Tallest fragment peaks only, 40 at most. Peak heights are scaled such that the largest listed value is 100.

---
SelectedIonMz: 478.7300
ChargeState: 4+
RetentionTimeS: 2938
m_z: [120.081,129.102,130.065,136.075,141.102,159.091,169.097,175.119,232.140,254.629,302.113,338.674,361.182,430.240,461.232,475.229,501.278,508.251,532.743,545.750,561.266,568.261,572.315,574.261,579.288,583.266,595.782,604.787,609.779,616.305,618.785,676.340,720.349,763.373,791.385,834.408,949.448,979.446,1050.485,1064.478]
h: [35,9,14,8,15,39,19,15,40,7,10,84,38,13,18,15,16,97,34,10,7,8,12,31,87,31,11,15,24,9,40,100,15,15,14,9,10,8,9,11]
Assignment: SKRDEFWDTAPAFEGR, 0.99
Mods: none | Elemental formula: C85H122N24O27 | Explained intensity: 81% | Neutral mass: 1910.891 Da | Residues whose order the peaks leave open: S1-E5
Ions assigned: Imm-F at 120.081, int. AP-CO at 141.102, Imm-W at 159.091, int. AP at 169.097, y1 at 175.119, y2 at 232.140, y4++ at 254.629, int. WD at 302.113, y6++ at 338.674, y3 at 361.182, b7++ at 475.229, y4 at 508.251, b8++ at 532.743, b9-H2O++ at 574.261, y5 at 579.288, b9++ at 583.266, b10-H2O++ at 609.779, b5 at 616.305, b10++ at 618.785, y6 at 676.340, b6 at 763.373, b7 at 949.448, b8 at 1064.478

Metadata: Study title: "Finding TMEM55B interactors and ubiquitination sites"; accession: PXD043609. In terms of species, the sample is from Homo sapiens. The sample: strain: U2OS; material: cells; genotype: overexpression of TMEM55B-GFP; extract: GFP immunoprecipitation, gel bands. The peptides result from digestion with trypsin. Instrument used: Orbitrap Fusion Lumos. Fragmentation used: HCD.